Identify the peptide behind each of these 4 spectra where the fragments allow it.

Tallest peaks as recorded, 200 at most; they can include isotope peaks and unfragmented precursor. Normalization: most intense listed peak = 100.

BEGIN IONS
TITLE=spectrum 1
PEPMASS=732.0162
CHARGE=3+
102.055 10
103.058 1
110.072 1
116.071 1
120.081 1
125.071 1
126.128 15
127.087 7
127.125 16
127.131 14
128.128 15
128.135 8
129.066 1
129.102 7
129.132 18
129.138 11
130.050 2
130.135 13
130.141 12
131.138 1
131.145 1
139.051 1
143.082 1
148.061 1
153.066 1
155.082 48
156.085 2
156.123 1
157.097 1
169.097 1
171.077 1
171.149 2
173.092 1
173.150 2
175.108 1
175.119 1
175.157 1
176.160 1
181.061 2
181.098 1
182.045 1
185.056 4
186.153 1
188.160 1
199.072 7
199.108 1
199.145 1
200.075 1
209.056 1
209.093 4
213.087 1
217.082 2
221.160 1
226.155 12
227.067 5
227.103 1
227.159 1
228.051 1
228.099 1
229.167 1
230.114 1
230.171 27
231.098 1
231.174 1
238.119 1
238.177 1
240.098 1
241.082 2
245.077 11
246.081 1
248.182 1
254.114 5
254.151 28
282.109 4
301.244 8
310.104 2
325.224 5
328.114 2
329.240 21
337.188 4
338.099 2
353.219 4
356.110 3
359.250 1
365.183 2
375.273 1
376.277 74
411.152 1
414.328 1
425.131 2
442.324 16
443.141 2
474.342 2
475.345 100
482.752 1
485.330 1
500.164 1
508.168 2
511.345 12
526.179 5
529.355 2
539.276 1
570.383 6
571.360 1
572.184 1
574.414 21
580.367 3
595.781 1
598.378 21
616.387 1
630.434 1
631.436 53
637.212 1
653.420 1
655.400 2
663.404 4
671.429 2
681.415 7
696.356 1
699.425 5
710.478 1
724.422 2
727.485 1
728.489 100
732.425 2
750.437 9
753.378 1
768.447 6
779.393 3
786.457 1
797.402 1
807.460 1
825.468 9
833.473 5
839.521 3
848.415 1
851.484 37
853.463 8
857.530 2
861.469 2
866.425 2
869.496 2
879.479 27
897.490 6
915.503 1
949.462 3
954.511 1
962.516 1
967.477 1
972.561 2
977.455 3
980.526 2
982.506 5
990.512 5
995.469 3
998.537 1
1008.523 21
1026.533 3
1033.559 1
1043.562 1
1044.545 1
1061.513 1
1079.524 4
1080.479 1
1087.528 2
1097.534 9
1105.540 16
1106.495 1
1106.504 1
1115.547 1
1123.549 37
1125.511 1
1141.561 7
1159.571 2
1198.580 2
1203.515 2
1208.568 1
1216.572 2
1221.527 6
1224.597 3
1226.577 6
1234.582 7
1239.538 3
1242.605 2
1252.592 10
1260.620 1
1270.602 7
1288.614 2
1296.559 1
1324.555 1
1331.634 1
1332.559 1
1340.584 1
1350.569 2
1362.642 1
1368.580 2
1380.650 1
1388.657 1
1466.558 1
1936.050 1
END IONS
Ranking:
1. [+229.1629]-VLSS[+79.9663]TS[+79.9663]EEDEPGVVK[+229.1629] (low, 55%)
2. [+229.1629]-VLS[+79.9663]STS[+79.9663]EEDEPGVVK[+229.1629] (very low, 20%)
3. [+229.1629]-VLSST[+79.9663]S[+79.9663]EEDEPGVVK[+229.1629] (very low, 15%)
Positional isomers that this scan does not fully resolve.
Annotation, assuming the first:
102.055  immonium E
103.058  immonium E M+1
126.128  reporter ion
127.087  int PG-CO
127.125  reporter ion
127.131  reporter ion
128.128  reporter ion
128.135  reporter ion
129.102  int GV-CO
129.132  reporter ion
129.138  reporter ion
130.135  reporter ion
130.141  reporter ion
131.138  reporter ion
131.145  reporter ion
155.082  int PG
156.085  int PG M+1
157.097  int GV
171.149  int VV-CO
199.108  int EP-CO
199.145  int VV
209.093  int EP-H2O
217.082  int ED-CO
227.067  int ED-H2O
227.103  int EP
230.171  tag ion
231.174  tag ion M+1
238.177  y2 2+
245.077  int ED
246.081  int ED M+1
254.151  int PGV
301.244  a1
329.240  b1
353.219  int PGVV
359.250  y1-NH3
376.277  y1
414.328  a2
442.324  b2
475.345  y2
511.345  b3-H2O
529.355  b3
574.414  y3
598.378  b4-H3PO4
631.436  y4
696.356  b4
699.425  b5-H3PO4
728.489  y5
779.393  b5-H2O
797.402  b5
839.521  y6-H2O
857.530  y6
866.425  b6-H3PO4
972.561  y7
995.469  b7-H3PO4
1239.538  b9-H3PO4
1368.580  b10-H3PO4
1466.558  b10

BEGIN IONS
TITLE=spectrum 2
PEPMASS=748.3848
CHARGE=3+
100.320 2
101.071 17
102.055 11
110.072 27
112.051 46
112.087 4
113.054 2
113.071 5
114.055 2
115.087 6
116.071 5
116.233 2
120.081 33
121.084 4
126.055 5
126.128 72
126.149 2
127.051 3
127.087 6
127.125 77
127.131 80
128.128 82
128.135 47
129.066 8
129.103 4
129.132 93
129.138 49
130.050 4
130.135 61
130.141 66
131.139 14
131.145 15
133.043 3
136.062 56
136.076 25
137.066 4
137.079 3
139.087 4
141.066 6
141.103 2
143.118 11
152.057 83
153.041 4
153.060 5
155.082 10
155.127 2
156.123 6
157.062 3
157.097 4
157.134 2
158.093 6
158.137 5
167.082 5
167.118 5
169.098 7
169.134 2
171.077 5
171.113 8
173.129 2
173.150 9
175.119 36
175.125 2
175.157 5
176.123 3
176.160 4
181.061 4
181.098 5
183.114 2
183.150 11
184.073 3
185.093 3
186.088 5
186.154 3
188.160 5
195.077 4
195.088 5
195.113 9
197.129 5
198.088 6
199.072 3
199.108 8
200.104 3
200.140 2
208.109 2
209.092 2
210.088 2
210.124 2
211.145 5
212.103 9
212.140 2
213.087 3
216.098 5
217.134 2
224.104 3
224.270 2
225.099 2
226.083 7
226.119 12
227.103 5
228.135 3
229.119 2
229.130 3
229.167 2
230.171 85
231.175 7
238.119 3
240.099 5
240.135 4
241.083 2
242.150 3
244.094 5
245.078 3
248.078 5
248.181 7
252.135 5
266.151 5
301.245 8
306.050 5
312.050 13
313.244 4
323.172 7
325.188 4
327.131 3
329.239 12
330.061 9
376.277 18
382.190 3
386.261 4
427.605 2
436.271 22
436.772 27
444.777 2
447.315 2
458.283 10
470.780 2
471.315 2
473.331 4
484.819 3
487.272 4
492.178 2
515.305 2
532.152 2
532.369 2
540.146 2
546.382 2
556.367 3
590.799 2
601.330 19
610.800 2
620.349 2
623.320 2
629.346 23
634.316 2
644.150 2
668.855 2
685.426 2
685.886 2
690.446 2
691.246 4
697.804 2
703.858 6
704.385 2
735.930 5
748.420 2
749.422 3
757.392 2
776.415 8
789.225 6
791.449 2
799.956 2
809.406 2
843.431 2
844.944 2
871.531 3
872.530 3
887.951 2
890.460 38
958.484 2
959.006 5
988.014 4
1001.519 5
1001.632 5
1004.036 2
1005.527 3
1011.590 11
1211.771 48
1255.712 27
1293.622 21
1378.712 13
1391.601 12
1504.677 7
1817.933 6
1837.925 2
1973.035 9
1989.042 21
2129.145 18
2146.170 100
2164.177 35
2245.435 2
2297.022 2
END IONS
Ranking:
1. [+229.1629]-VEGNFNPFAS[+79.9663]PQK[+229.1629]NR (very high, 99%)
Mods: a TMT 6/10/11-plex tag on the N-terminus, phosphorylation on S10 and a TMT 6/10/11-plex tag on K13 | Share of listed intensity explained: 47% | Cleavages seen: 8 of 14 | Order not fixed by the main ion series: P7-S10, P11-N14
Annotation:
101.071  immonium Q
102.055  immonium E
112.087  immonium R-NH3
120.081  immonium F
121.084  immonium F M+1
126.128  reporter ion
127.125  reporter ion
127.131  reporter ion
128.128  reporter ion
128.135  reporter ion
129.132  reporter ion
129.138  reporter ion
130.135  reporter ion
130.141  reporter ion
131.139  reporter ion
131.145  reporter ion
158.093  y1-NH3
175.119  y1
176.123  y1 M+1
230.171  tag ion
231.175  tag ion M+1
301.245  a1
329.239  b1
436.271  y5 2+
458.283  b2
470.780  y6-H3PO4 2+
515.305  b3
629.346  b4
748.420  a5
776.415  b5
871.531  y5
890.460  b6
1011.590  y7-H3PO4
1255.712  y9-H3PO4

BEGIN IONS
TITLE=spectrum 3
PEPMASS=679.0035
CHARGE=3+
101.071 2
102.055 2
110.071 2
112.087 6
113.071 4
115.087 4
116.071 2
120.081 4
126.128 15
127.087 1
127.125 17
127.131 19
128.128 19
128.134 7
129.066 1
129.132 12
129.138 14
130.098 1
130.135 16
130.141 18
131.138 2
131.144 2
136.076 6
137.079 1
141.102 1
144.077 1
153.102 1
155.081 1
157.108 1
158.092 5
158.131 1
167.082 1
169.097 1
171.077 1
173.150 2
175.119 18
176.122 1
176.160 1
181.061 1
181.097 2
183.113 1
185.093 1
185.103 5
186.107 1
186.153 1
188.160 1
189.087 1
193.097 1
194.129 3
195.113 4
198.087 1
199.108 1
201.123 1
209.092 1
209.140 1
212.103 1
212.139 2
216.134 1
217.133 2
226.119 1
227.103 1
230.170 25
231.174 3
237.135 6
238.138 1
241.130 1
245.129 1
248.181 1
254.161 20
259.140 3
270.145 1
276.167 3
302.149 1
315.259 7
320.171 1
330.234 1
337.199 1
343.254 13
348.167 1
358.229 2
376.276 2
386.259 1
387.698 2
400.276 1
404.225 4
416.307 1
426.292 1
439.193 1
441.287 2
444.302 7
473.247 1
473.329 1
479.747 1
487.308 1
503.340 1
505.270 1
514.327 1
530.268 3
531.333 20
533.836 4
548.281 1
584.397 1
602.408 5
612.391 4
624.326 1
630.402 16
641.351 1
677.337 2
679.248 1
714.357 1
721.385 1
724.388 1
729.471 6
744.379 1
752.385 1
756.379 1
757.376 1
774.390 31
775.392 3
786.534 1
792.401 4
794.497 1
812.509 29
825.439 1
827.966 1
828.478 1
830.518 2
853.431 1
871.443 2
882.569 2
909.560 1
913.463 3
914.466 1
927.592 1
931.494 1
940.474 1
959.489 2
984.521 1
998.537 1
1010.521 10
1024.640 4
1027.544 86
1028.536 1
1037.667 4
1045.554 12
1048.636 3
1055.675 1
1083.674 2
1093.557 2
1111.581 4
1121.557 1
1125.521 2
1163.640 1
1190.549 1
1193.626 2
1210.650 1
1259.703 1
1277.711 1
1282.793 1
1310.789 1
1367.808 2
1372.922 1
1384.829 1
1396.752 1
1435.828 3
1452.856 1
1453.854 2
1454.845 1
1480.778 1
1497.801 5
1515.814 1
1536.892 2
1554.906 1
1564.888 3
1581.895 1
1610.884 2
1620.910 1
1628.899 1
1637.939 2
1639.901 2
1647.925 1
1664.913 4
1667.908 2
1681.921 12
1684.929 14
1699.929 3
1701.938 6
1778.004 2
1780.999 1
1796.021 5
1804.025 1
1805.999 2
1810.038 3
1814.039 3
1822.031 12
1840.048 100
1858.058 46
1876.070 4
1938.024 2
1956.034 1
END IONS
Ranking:
1. [+229.1629]-LTSVVT[+79.9663]PRPFGS[+79.9663]QTR (very high, 99%)
Mods: a TMT 6/10/11-plex tag on the N-terminus, phosphorylation on T6 and phosphorylation on S12 | Share of listed intensity explained: 50% | Cleavages seen: 10 of 14 | Order not fixed by the main ion series: P7-R8, P9-S12
Annotation:
101.071  immonium Q
112.087  immonium R-NH3
120.081  immonium F
126.128  reporter ion
127.125  reporter ion
127.131  reporter ion
128.128  reporter ion
128.134  reporter ion
129.132  reporter ion
129.138  reporter ion
130.135  reporter ion
130.141  reporter ion
131.138  reporter ion
131.144  reporter ion
157.108  y1-H2O
158.092  y1-NH3
175.119  y1
176.122  y1 M+1
230.170  tag ion
231.174  tag ion M+1
259.140  y2-NH3
276.167  y2
302.149  int PFG
315.259  a1
343.254  b1
387.698  y7-H3PO4 2+
404.225  y3
416.307  a2
426.292  b2-H2O
444.302  b2
473.247  y4-H3PO4
503.340  a3
530.268  y5-H3PO4
531.333  b3
602.408  a4
612.391  b4-H2O
630.402  b4
677.337  y6-H3PO4
724.388  b11-NH3 2+
729.471  b5
774.390  y7-H3PO4
775.392  y7-H3PO4 M+1
812.509  b6-H3PO4
909.560  b7-H3PO4
1027.544  y9-H3PO4
1125.521  y9
1163.640  b8

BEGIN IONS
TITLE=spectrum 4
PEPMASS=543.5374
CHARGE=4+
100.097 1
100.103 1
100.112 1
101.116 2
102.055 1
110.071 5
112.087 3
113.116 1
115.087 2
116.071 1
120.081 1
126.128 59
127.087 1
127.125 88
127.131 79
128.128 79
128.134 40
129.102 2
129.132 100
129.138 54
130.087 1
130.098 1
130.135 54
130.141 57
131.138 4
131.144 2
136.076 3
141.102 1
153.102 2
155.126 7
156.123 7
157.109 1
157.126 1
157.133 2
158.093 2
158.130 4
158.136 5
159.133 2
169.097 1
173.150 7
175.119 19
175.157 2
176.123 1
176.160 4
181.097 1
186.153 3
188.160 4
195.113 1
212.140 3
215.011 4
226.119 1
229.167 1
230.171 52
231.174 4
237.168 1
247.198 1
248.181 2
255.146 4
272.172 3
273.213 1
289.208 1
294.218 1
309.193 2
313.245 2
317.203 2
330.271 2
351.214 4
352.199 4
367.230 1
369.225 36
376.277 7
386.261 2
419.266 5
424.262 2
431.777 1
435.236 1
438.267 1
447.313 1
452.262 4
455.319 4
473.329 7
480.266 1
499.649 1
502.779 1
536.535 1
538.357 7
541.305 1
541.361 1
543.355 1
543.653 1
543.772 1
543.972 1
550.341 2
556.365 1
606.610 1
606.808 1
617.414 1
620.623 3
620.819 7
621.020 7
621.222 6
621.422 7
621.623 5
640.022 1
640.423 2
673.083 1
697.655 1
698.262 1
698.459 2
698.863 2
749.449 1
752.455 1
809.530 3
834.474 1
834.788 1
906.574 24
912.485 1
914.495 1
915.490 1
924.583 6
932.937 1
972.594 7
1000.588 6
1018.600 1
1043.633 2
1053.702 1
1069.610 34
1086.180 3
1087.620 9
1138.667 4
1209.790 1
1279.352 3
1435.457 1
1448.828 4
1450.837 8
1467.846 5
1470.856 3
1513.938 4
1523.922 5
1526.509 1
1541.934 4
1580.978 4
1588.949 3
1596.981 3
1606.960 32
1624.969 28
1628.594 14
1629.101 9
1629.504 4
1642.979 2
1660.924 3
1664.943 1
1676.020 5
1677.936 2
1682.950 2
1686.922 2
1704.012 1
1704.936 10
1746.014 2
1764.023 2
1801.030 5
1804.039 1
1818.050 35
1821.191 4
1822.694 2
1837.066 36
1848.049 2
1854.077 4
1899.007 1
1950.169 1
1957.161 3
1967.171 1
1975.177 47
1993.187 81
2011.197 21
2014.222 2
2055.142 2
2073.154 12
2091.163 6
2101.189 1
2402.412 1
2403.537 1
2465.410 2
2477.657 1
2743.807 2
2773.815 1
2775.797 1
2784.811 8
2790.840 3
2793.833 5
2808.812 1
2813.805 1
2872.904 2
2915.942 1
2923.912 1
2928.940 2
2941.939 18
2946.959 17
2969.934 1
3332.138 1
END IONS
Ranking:
1. [+229.1629]-SYK[+229.1629]YS[+79.9663]PK[+229.1629]T[+79.9663]PPR (very high, 99%)
Mods: a TMT 6/10/11-plex tag on the N-terminus, a TMT 6/10/11-plex tag on K3, phosphorylation on S5, a TMT 6/10/11-plex tag on K7 and phosphorylation on T8 | Share of listed intensity explained: 55% | Cleavages seen: 9 of 10 | Order not fixed by the main ion series: P6-K7
Annotation:
112.087  immonium R-NH3
126.128  reporter ion
127.125  reporter ion
127.131  reporter ion
128.128  reporter ion
128.134  reporter ion
129.132  reporter ion
129.138  reporter ion
130.135  reporter ion
130.141  reporter ion
131.138  reporter ion
131.144  reporter ion
136.076  immonium Y
157.109  y1-H2O
158.093  y1-NH3
175.119  y1
176.123  y1 M+1
230.171  tag ion
231.174  tag ion M+1
255.146  y2-NH3
272.172  y2
289.208  a1
317.203  b1
351.214  y3-H2O
352.199  y3-NH3
369.225  y3
419.266  b3 2+
452.262  y4-H3PO4
480.266  b2
502.779  y6 2+
541.305  b7 3+
809.530  a3
906.574  y6-H3PO4
972.594  a4
1000.588  b4
1069.610  b5-H3PO4
1523.922  b7-H3PO4
1704.936  b8-H3PO4

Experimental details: Organism of origin: Homo sapiens. Tryptic digestion, TMT 10-plex labelling of eight samples, pooling, basic reversed-phase HPLC into 12 fractions; each fraction analysed directly for proteome and after phosphopeptide enrichment; HCD on Q Exactive HF-X; MaxQuant/Andromeda peak lists. Proteolysis: trypsin. Instrument for these spectra: Q Exactive HF-X. Fragment m/z values are singly charged equivalents where a charge could be assigned, and as recorded otherwise.